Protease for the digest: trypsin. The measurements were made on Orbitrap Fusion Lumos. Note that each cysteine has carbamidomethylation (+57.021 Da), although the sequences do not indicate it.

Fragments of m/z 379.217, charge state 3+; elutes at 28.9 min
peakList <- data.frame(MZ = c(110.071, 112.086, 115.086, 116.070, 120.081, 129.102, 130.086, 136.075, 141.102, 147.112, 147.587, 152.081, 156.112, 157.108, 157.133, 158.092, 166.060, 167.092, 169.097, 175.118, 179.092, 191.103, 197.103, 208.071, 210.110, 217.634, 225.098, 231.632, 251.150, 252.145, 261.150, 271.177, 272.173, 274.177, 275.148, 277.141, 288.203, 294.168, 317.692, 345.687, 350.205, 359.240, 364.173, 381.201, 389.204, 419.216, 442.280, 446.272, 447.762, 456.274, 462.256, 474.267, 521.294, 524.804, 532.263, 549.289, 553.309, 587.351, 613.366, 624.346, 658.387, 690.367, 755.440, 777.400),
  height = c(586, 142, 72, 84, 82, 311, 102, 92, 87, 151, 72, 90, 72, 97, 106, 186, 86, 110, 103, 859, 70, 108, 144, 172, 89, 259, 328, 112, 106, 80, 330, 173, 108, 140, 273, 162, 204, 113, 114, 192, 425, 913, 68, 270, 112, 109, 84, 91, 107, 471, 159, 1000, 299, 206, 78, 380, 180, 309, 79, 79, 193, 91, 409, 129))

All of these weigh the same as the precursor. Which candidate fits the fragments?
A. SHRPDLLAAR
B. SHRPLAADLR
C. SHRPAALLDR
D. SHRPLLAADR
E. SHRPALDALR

The answer is E, SHRPALDALR. How many b and y ions match? 8 for A, 10 for B, 11 for C, 8 for D and 16 for E.

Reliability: very strong, 99%
Interpreted peaks: {"y4": 474.267, "y3": 359.240, "y1": 175.118, "immonium H": 110.071, "y8^2+": 456.274, "y9^3+": 350.205, "y7": 755.440, "b5": 549.289, "b2": 225.098, "y5": 587.351, "a5": 521.294, "b5^2+": 275.148, "b3": 381.201, "y9^2+": 524.804, "y2": 288.203, "y6": 658.387, "y1-NH3": 158.092, "y2-NH3": 271.177, "internal HRPA": 462.256, "a2": 197.103, "immonium R-NH3": 112.086, "b7": 777.400, "internal HR": 294.168, "b7^2+": 389.204, "b3^2+": 191.103, "y8-NH3^2+": 447.762, "internal PA": 169.097, "y1-H2O": 157.108, "internal PA-CO": 141.102, "b5-NH3": 532.263, "b3-NH3": 364.173}